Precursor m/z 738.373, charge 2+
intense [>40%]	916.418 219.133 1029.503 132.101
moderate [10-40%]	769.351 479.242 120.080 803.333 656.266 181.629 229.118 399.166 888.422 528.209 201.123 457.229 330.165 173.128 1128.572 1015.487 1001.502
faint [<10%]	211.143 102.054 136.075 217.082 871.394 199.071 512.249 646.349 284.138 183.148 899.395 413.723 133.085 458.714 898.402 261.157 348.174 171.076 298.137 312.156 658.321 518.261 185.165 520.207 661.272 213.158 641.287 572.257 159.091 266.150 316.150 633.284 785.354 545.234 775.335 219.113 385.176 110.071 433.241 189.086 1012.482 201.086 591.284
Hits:
1) IPWDEQFLVESL [99%]
Modifications: none | Calculated mass: 1474.7344 Da | Explained intensity: 73% | Bonds covered: 9 of 11 | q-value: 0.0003 | Specificity: one end was not made by the enzyme | Residues the ladder does not order: I1-P2, W3-D4
Interpreted peaks: 916.418 = b7 | 219.133 = y2 | 1029.503 = b8 | 132.101 = y1 | 769.351 = b6 | 120.080 = F immonium | 803.333 = PWDEQF internal | 656.266 = PWDEQ internal | 229.118 = VE internal | 399.166 = PWD internal | 888.422 = a7 | 528.209 = PWDE internal | 201.123 = y2-H2O | 330.165 = y3-H2O | 1128.572 = b9 | 1001.502 = a8 | 211.143 = b2 | 102.054 = E immonium | 217.082 = ES internal | 199.071 = ES-H2O internal | 512.249 = b4 | 284.138 = PW internal | 183.148 = a2 | 899.395 = b7-NH3 | 898.402 = b7-H2O | 261.157 = FL internal | 348.174 = y3 | 298.137 = VES-H2O internal | 518.261 = EQFL internal | 185.165 = LV-CO internal | 213.158 = LV internal | 641.287 = b5 | 159.091 = W immonium | 316.150 = VES internal | 189.086 = ES-CO internal | 1012.482 = b8-NH3

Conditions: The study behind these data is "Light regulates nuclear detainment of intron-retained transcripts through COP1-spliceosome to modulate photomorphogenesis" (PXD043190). The sample analysed here came from Arabidopsis thaliana. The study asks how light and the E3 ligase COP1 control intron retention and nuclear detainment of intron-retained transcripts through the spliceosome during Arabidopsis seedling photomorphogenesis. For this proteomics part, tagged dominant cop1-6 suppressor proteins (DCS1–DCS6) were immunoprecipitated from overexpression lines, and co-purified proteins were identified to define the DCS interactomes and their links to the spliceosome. Enzyme: trypsin. Instrument = Orbitrap Fusion; fragmentation = HCD.